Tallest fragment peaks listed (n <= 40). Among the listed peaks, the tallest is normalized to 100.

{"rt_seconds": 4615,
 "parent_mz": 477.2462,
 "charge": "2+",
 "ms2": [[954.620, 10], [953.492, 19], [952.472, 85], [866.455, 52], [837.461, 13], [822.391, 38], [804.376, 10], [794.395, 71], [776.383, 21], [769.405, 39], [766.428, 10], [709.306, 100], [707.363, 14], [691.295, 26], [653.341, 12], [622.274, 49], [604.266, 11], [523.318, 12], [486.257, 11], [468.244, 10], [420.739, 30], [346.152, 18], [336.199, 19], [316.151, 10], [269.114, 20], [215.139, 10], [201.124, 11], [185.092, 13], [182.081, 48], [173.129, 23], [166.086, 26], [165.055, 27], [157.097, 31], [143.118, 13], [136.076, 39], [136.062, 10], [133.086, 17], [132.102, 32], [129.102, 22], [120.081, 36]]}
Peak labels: 132.102 y1 +L; 769.405 y6; 866.455 y7 +P; 185.092 b2 +SP; 622.274 b5 +WNH; 709.306 b6 +S; 822.391 b7 +I; 604.266 b5-H2O; 691.295 b6-H2O; 346.152 b6-H2O²⁺; 804.376 b7-H2O; 157.097 a2; 794.395 a7; 468.244 p-H2O²⁺; 173.129 internal SI-CO; 201.124 internal SI
Ranked matches: {"SPWNHSIL": 0.99}
Modified residues: none | Monoisotopic mass: 952.4767 Da | Precursor error: +1.2 ppm | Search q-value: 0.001 | From protein: Organic solute transporter subunit beta (SLC51B, Q86UW2) | Residues: 34-41 | Organism: Homo sapiens | Measured neutral mass: 952.478 Da

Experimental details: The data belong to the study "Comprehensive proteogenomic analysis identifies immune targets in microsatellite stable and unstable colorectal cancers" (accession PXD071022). The sample was prepared from Homo sapiens. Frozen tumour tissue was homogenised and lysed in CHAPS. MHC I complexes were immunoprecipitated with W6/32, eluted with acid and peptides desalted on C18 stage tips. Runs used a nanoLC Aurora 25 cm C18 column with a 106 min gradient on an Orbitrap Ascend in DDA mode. Measurement was carried out with no protease digestion. Tandem mass spectra were obtained on Orbitrap Ascend.